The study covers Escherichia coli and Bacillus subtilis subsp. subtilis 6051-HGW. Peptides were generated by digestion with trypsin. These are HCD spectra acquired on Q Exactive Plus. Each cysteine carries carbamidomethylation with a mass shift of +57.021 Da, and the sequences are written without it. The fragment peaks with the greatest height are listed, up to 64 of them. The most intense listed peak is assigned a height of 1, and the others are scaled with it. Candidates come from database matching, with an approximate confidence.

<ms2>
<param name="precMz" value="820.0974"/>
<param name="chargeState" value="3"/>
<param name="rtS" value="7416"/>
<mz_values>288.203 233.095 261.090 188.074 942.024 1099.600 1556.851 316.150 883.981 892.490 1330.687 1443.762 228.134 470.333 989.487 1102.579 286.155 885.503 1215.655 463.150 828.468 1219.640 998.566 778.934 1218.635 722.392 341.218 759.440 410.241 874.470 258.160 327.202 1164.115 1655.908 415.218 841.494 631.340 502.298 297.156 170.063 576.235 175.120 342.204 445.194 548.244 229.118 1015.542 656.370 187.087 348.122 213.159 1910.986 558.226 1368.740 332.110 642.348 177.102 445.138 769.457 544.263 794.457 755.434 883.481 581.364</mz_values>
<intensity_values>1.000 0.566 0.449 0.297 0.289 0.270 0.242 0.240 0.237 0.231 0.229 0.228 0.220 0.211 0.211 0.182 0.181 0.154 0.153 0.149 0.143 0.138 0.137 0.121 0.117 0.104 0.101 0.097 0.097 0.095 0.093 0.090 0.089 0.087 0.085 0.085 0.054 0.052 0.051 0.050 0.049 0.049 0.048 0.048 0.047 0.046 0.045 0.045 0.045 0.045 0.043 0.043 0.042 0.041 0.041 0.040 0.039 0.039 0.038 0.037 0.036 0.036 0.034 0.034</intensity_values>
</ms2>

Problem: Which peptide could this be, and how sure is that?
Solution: {"MESDLVQVLLDLLDDKEVDLR": "99%"}

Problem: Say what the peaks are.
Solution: y1 = 175.120, y2 = 288.203, y4 = 502.298, y5 = 631.340, y6 = 759.440, y7 = 874.470, y8 = 989.487, y9 = 1102.579, y10 = 1215.655, y11 = 1330.687, y12 = 1443.762, y12^2 = 722.392, y13 = 1556.851, y13^2 = 778.934, y14 = 1655.908, y14^2 = 828.468, y15^2 = 892.490, y16^2 = 942.024, y17^2 = 998.566, y19^2 = 1099.600, y20^2 = 1164.115, b2 = 261.090, b3 = 348.122, b4 = 463.150, b5 = 576.235, y15-H2O^2 = 883.481, y15-NH3^2 = 883.981, b4-H2O = 445.138, b5-H2O = 558.226, a2 = 233.095, int. LV = 213.159, int. VQ = 228.134, int. DL = 229.118, int. SDL = 316.150, int. VQV = 327.202, int. ESD = 332.110, int. LVQ = 341.218, int. LLD = 342.204, int. SDLV = 415.218, int. ESDL = 445.194

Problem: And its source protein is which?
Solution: Phosphoribosylamine--glycine ligase (purD, P12039, Bacillus subtilis), residues 300 to 320.

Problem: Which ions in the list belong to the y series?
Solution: y1, y2, y4, y5, y6, y7, y8, y9, y10, y11, y12, y13, y14, y15, y16, y17, y19 and y20.

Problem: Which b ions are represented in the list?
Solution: b2, b3, b4 and b5.